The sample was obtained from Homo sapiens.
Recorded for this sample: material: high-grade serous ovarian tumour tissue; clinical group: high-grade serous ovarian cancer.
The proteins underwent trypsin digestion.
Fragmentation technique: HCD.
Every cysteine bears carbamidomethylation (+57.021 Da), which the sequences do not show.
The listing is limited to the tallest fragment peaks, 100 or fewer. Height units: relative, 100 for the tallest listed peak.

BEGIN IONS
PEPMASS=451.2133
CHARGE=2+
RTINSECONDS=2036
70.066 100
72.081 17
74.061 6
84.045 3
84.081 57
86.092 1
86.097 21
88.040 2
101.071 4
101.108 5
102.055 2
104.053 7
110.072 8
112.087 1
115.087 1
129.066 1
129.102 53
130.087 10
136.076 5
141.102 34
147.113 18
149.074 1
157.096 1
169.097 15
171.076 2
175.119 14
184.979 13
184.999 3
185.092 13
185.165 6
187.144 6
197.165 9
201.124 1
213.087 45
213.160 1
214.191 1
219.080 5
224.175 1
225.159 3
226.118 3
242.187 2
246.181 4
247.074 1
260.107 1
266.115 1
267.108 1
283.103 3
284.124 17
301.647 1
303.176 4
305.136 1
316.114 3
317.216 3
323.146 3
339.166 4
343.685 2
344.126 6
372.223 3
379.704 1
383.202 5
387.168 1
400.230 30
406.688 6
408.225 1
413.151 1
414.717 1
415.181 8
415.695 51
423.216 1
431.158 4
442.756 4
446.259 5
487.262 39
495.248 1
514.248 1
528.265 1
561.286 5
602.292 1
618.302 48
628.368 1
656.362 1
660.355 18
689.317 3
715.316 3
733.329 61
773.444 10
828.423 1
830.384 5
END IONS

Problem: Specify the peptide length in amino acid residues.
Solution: 8 amino acid residues.

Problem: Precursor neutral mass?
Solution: 900.412 Da, where the mass equals 2 times (m/z − 1.00728).

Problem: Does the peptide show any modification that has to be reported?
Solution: Nope.

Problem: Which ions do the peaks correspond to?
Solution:
  70.066 imm(P)
  84.045 imm(Q-NH3)
  88.040 imm(D)
  101.071 imm(Q)
  104.053 imm(M)
  112.087 imm(R-NH3)
  141.102 a2
  157.096 internal-SP-CO
  169.097 b2
  175.119 y1
  185.092 internal-SP
  213.087 internal-PD
  219.080 internal-MS
  226.118 internal-PQ
  247.074 internal-DM
  266.115 b3-H2O
  284.124 b3
  303.176 y2
  344.126 internal-PDM
  383.202 y3-NH3
  400.230 y3
  406.688 y7-H2O^2
  415.695 y7^2
  431.158 internal-PDMS
  487.262 y4
  618.302 y5
  715.316 y6-H2O
  733.329 y6
  830.384 y7

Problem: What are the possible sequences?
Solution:
#1 APDMSPQR (very strong)

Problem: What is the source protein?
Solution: RBBP8 N-terminal-like protein (RBBP8NL, Q8NC74), residues 206 to 213.

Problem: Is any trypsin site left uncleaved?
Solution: Count: 0.

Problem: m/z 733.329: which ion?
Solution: mz=733.329; ion=y6; description=the last 6 residues (DMSPQR), charge 1+

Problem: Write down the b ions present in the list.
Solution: b2 and b3.